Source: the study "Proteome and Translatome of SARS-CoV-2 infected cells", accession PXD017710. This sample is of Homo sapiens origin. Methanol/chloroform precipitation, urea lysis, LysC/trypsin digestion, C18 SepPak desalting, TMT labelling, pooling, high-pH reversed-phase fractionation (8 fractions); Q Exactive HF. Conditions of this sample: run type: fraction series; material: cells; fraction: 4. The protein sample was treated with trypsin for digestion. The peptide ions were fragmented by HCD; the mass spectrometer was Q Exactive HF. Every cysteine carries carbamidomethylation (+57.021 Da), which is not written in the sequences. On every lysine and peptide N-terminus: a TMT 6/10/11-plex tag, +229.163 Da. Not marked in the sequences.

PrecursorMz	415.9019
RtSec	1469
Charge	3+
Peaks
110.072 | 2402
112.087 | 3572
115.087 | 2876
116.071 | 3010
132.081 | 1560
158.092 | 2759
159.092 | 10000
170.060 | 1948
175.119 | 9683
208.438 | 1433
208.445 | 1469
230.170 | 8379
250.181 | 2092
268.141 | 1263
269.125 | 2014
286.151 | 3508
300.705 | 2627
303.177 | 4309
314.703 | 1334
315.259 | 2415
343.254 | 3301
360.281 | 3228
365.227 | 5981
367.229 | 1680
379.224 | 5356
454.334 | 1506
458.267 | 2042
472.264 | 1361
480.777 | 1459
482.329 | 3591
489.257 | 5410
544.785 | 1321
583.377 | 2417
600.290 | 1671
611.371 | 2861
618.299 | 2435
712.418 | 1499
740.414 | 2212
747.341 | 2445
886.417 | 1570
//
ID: LREEWQR
Reliability: 99%
Error: +0.8 ppm
Bonds covered: 6 of 6
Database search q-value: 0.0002
Protein match: LIM domain only protein 7 (LMO7, Q8WWI1)
Organism: Homo sapiens
Precursor neutral mass: 1244.684 Da
Assignments:
  175.119 y1
  303.177 y2
  489.257 y3
  618.299 y4
  747.341 y5
  343.254 b1
  250.181 b2++
  314.703 b3++
  379.224 b4++
  472.264 b5++
  158.092 y1-NH3
  286.151 y2-NH3
  600.290 y4-H2O
  886.417 y6-NH3
  482.329 b2-NH3
  611.371 b3-NH3
  740.414 b4-NH3
  315.259 a1
  112.087 immonium R-NH3
  159.092 immonium W
  230.170 intact tag